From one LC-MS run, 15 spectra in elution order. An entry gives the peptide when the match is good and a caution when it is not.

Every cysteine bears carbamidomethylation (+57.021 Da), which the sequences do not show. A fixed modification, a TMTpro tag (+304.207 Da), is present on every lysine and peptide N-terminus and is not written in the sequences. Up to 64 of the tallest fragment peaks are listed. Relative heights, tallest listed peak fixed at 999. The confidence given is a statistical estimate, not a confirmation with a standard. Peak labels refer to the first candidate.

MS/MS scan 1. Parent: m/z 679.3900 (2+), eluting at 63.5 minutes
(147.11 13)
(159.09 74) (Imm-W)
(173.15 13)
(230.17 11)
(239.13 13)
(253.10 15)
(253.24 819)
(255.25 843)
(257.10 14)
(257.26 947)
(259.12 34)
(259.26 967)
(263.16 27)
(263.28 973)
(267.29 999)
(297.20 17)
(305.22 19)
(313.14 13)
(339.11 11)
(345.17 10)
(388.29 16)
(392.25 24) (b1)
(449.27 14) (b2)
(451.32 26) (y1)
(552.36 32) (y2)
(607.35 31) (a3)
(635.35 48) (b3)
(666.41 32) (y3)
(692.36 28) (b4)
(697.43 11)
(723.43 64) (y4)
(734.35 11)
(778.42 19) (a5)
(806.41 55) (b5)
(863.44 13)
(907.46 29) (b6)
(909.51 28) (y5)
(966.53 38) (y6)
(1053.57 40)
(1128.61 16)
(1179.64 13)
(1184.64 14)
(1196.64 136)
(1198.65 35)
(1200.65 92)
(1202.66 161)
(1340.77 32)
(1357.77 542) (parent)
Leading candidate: SGWGNTK
Confidence: good
Not ruled out: none

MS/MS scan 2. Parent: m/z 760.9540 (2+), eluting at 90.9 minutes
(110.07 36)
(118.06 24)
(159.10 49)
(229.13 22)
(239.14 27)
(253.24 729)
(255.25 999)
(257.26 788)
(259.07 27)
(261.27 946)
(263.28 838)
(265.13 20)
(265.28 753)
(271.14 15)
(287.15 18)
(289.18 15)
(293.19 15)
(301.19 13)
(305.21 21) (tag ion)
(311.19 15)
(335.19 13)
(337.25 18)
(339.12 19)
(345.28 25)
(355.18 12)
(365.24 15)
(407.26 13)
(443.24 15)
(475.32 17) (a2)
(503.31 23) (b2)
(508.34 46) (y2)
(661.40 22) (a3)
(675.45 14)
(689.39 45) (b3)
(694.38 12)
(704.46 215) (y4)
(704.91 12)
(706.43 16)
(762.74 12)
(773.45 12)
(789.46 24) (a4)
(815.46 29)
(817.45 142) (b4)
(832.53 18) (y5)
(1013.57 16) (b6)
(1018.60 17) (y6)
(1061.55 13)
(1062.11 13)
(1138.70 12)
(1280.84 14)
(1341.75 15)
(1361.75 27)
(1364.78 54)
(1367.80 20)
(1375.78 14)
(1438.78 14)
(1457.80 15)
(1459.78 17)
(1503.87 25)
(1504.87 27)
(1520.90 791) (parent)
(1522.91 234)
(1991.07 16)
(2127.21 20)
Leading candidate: PTWQPVGK
Confidence: tentative
Not ruled out: none

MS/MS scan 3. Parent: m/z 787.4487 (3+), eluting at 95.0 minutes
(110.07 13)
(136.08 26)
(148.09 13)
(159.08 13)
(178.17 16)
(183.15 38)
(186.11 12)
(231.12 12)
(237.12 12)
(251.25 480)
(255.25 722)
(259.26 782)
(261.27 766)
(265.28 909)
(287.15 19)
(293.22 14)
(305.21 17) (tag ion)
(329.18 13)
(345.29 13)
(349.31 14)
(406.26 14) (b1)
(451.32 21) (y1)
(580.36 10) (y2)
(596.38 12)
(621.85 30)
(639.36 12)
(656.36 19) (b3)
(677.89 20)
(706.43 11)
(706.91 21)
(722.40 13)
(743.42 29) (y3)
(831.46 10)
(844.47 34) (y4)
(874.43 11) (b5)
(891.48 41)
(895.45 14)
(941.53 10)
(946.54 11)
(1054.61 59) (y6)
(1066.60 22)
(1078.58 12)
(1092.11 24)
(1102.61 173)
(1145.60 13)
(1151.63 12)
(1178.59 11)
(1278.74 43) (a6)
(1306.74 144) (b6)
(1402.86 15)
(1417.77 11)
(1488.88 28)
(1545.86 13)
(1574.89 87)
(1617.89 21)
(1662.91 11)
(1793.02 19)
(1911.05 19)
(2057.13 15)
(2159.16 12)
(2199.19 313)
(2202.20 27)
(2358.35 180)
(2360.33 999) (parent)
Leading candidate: TYSMSKPLTYEK
Confidence: good
Not ruled out: none

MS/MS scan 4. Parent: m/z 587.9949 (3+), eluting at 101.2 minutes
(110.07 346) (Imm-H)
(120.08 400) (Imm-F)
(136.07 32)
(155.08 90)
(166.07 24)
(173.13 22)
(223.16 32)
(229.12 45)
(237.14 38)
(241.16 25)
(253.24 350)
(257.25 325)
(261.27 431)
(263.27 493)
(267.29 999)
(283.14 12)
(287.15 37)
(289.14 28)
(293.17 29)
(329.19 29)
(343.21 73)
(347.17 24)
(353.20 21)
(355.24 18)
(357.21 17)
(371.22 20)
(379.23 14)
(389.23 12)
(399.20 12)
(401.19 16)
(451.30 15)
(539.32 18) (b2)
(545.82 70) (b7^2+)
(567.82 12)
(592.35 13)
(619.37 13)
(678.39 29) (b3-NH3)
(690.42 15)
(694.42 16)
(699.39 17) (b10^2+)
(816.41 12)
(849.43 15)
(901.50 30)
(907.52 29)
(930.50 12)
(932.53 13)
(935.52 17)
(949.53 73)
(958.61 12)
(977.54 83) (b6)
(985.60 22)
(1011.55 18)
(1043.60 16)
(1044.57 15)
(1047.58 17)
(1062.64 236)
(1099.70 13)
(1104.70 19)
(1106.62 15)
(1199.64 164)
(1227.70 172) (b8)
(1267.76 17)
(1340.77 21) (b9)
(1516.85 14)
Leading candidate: FSRPGQLHIGFQA
Confidence: tentative
Not ruled out: none

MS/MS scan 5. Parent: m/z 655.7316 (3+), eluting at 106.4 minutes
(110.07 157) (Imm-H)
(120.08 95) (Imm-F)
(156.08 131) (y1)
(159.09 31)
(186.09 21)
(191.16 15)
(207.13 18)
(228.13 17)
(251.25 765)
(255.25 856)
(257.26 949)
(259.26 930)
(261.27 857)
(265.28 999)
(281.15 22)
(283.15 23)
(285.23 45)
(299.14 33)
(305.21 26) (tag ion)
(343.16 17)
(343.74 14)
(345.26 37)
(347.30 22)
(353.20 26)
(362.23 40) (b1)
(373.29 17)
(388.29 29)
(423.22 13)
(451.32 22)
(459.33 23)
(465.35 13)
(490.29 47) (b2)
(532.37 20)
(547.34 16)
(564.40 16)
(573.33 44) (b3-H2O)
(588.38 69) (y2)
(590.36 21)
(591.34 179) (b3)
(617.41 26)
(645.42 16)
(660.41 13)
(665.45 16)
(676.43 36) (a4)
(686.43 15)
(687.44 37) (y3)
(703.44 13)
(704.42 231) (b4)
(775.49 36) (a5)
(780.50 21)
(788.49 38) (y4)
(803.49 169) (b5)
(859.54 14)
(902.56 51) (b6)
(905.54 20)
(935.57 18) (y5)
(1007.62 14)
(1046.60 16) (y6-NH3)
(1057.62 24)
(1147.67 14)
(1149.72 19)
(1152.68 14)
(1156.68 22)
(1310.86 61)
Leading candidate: GQTLVVQFTVKH
Confidence: firm
Not ruled out: none

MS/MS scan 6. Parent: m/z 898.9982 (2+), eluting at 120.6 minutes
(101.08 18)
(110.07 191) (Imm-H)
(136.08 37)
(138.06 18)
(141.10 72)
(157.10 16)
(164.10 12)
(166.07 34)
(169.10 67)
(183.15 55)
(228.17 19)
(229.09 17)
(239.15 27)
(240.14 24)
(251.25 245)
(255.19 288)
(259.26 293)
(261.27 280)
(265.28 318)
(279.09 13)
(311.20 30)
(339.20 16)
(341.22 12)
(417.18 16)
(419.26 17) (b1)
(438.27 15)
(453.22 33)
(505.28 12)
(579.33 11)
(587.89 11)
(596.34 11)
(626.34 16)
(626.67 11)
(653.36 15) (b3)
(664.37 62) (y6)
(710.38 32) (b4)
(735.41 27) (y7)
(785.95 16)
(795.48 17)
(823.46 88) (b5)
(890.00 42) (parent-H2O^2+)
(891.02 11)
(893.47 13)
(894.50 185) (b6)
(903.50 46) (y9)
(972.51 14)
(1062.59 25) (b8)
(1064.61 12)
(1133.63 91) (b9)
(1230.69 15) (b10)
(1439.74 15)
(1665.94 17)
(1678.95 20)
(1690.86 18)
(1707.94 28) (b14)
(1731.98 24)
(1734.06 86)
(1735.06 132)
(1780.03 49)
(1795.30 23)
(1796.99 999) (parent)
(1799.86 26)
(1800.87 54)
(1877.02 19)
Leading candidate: NSFGLAPAAPLQVHA
Confidence: firm
Not ruled out: none

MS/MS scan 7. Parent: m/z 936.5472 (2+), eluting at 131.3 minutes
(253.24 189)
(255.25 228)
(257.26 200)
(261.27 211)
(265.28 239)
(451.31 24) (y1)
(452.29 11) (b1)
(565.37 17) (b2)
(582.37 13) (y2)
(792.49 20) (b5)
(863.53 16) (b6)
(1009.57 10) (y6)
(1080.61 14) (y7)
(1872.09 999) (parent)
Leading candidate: FIGGLAAQEVMK
Confidence: good
Not ruled out: none

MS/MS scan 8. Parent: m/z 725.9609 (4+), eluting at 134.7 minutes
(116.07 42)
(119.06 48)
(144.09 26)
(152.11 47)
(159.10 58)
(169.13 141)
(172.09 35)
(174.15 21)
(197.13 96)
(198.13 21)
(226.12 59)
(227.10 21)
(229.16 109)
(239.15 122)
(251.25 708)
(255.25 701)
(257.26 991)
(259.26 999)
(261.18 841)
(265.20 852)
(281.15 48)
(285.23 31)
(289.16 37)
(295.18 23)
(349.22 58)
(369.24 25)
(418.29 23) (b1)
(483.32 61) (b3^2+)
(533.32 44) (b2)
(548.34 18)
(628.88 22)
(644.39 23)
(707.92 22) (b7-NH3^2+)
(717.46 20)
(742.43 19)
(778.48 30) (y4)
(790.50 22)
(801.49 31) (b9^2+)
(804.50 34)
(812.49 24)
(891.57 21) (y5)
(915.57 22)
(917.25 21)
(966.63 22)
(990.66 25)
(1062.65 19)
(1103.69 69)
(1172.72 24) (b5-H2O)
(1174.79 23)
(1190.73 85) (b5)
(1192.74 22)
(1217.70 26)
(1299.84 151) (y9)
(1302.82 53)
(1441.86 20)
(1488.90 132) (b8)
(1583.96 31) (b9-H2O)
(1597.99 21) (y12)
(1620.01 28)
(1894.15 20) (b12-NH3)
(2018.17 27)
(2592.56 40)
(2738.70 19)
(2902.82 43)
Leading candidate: LDKPQLQGIPVLVLGNKR
Confidence: good
Not ruled out: none

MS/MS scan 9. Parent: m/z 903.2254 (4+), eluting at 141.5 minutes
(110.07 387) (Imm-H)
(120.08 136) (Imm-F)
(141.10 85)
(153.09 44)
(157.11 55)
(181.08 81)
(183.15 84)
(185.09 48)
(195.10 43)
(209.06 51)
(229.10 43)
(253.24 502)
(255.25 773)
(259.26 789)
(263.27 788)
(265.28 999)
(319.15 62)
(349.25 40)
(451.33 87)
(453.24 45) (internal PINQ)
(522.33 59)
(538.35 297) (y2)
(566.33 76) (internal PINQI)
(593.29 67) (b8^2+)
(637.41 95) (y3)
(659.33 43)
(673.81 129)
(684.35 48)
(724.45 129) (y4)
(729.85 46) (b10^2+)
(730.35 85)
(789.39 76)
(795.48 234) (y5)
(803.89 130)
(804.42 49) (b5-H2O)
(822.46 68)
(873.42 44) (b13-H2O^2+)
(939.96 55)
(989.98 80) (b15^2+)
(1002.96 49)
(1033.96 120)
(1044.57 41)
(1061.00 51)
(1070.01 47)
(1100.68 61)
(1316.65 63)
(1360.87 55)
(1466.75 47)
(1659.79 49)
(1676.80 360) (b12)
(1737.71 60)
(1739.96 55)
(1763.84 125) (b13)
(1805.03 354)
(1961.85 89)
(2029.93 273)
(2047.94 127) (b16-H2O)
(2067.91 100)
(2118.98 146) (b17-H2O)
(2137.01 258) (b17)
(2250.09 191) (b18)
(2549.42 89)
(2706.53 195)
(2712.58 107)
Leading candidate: VEGMTPEHCIFASNTSALPINQIASVSK
Confidence: good
Not ruled out: none

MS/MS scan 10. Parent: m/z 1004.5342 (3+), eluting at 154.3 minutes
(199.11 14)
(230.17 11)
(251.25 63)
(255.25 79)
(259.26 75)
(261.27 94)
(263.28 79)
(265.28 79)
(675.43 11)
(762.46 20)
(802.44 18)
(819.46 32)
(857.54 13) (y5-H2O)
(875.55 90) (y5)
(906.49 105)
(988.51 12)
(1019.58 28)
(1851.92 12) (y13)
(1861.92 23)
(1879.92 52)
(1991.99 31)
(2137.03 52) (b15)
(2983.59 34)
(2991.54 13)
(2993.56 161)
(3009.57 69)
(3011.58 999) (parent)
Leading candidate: MTLLHFLAELCEND(-h2o)YPDVLK
Confidence: speculative
Not ruled out: MTLLHFLAELCE(-h2o)NDYPDVLK (speculative); MTLLHFLAE(-h2o)LCENDYPDVLK (speculative); MT(-h2o)LLHFLAELCENDYPDVLK (speculative)
The fragments leave the site open.

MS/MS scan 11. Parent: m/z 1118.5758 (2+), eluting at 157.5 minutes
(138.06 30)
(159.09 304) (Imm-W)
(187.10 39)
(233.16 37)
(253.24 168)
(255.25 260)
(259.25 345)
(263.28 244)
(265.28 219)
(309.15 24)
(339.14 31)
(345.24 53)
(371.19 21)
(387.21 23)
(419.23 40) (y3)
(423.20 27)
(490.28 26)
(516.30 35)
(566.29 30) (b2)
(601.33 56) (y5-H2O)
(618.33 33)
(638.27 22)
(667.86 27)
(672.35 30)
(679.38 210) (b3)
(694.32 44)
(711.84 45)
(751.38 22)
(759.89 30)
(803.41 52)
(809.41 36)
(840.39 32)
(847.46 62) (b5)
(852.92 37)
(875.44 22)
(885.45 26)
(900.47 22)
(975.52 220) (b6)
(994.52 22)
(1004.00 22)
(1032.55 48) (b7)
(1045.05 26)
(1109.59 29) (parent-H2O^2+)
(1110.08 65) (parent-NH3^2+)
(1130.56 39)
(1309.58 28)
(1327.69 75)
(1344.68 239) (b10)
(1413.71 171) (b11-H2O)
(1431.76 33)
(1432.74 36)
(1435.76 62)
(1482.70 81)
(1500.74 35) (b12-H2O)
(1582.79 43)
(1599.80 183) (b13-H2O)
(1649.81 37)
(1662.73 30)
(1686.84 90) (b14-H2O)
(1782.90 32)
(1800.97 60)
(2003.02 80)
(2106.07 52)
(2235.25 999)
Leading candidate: TCLPAQGPNTSSVSLWTI
Confidence: good
Not ruled out: none

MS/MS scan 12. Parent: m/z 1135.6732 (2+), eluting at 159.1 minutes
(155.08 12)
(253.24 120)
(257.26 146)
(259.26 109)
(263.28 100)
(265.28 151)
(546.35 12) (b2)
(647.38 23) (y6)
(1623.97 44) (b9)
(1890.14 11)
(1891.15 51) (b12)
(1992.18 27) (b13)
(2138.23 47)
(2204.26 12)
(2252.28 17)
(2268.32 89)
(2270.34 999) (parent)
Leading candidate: QIFGEAIKQPGITFI
Confidence: good
Not ruled out: none

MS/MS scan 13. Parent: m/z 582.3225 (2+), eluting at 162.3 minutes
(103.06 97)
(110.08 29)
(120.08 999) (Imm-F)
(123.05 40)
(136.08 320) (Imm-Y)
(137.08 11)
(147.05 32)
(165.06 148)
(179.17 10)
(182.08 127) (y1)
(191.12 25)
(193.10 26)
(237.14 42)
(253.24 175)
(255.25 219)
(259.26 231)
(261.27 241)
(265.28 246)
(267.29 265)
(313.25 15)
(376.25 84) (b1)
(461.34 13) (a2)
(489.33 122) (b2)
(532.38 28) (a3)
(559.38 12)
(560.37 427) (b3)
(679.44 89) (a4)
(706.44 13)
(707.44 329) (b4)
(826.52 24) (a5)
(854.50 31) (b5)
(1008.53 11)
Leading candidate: ALAFFAGY
Confidence: firm
Not ruled out: none

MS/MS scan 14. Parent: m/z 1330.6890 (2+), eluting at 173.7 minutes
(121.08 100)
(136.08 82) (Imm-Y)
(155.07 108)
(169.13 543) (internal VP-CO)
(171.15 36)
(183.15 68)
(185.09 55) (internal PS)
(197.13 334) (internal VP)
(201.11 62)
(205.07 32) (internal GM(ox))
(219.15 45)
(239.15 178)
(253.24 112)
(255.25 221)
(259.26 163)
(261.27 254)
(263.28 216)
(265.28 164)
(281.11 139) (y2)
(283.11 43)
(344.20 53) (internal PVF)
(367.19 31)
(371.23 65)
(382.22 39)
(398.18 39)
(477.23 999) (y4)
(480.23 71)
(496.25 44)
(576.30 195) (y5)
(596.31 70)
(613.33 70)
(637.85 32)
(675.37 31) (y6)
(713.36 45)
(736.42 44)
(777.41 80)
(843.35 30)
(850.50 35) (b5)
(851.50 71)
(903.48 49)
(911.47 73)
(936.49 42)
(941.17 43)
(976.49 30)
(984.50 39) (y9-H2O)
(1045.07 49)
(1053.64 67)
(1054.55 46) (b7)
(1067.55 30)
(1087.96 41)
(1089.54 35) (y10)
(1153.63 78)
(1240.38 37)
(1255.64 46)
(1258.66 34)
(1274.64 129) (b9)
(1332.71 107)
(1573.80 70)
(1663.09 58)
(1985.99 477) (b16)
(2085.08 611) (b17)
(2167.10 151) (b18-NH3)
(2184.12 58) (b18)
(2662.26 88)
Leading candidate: FDGILGM(ox)GYPSISVNNVVPVFD
Confidence: fair
Not ruled out: none

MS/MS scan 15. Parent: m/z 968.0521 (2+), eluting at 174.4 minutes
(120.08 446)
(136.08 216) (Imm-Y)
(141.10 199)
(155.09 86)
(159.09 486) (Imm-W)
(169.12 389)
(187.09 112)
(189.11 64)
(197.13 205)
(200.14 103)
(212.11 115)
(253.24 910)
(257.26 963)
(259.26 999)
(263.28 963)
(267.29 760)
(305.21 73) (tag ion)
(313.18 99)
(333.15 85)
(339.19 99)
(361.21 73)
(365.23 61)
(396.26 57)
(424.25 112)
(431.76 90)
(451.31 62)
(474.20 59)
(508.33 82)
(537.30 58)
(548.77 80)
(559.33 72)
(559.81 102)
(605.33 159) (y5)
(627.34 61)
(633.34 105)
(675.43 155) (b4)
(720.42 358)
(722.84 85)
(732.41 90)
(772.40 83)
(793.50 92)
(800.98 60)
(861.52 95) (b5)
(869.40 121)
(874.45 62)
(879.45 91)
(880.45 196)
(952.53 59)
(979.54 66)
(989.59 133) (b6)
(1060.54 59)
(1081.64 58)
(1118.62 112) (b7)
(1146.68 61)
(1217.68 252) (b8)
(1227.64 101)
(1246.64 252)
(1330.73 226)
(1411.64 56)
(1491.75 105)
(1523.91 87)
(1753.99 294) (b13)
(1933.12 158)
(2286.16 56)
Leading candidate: LGTVWQEVLPVNIY
Confidence: fair
Not ruled out: none

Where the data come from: The sample was taken from Cricetulus griseus. Sample conditions: run type: fraction series; strain: CHO-K1 GS; material: cells; extract: tryptic peptides, high pH reversed-phase fraction; fraction: fraction 4. Protease: trypsin. Source instrument: timsTOF Pro.